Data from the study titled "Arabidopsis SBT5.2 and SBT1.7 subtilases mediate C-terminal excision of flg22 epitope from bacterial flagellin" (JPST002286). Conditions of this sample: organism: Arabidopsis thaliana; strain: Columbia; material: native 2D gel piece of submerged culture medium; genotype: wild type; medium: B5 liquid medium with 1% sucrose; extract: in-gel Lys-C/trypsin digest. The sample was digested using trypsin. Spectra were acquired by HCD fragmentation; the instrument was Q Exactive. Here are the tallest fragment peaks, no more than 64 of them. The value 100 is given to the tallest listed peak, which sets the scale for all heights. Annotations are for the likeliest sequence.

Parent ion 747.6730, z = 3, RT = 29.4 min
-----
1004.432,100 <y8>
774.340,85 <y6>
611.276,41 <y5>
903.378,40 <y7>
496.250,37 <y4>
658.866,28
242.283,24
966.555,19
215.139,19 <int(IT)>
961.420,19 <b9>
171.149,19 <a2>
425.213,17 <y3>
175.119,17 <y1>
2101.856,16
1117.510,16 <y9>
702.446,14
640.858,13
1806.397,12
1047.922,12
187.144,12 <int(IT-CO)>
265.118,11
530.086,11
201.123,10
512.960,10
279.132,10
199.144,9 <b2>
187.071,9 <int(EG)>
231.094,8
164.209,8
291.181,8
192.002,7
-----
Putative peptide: VVNEGEFGEYITEYDASYR
Match confidence: 99%
Molecular formula: C100H141N23O36; Mass error: +2.8 ppm; Matched intensity: 66%; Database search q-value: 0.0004